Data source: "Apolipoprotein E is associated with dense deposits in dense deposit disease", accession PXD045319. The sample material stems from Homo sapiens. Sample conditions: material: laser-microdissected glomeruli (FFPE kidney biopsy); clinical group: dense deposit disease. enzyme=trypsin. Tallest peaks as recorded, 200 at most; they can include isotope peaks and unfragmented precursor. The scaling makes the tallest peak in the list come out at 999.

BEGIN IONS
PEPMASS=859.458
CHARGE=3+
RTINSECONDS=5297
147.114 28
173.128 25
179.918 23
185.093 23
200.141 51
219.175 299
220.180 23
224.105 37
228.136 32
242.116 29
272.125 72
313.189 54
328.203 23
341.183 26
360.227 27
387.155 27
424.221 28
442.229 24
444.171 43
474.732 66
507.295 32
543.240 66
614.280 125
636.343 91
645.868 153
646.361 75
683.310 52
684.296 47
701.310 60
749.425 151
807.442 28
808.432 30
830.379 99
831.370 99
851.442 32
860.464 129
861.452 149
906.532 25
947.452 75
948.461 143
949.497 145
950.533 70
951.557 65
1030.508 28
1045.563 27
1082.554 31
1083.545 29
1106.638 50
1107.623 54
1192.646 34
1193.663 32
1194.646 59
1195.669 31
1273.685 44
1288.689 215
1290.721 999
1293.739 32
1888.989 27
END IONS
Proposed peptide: (cam)-VDDGVASFVLNLPSGVTVLEFNVK
Probability correct: 75%
Observed mass: 2575.352 Da
Interpreted peaks: 147.11 (y1), 224.11 (internal PSG-H2O), 228.14 (internal GVA), 242.12 (internal PSG), 272.13 (b2), 341.18 (internal PSGV), 360.23 (y3), 387.16 (b3), 442.23 (internal PSGVT), 444.17 (b4), 507.30 (y4), 543.24 (b5), 614.28 (b6), 636.34 (y5), 683.31 (b7-H2O), 701.31 (b7), 749.43 (y6), 830.38 (b8-H2O), 947.45 (b9), 1192.65 (y11), 1288.69 (p++)